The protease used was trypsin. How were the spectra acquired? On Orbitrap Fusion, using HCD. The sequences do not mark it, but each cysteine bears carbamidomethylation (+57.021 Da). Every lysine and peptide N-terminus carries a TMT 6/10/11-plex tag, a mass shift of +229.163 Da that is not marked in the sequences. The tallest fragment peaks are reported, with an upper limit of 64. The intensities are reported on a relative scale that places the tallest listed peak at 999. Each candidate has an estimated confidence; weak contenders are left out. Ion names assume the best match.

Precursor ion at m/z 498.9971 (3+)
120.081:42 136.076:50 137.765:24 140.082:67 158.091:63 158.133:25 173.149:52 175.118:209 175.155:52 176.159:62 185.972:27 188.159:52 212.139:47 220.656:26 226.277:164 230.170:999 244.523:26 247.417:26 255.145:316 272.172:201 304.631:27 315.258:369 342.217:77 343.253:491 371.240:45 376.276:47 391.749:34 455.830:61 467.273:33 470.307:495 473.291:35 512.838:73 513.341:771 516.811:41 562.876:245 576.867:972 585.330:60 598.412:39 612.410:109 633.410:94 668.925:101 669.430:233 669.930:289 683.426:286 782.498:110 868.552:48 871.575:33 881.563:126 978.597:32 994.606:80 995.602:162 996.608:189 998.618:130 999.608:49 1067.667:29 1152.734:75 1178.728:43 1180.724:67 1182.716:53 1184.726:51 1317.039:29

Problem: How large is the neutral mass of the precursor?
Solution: The value is 1493.969 Da, the product of (m/z − 1.00728) and 3.

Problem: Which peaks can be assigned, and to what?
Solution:
175.12 → y1+
272.17 → y2+
371.24 → y3+
470.31 → y4+
585.33 → y5+
1152.73 → y8+
576.87 → y8++
343.25 → b1+
455.83 → b4++
513.34 → b5++
562.88 → b6++
612.41 → b7++
158.09 → y1-NH3+
255.15 → y2-NH3+
315.26 → a1+
473.29 → int(KD)
683.43 → int(PLKD)
782.50 → int(PLKDV)
881.56 → int(PLKDVV)
230.17 → cleaved tag

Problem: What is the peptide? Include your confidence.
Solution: IPLKDVVPR (99%)

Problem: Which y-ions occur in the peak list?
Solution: y1, y2, y3, y4, y5 and y8.

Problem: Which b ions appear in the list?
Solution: b1, b4, b5, b6 and b7.

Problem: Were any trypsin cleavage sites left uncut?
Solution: 1, C-terminal to K4.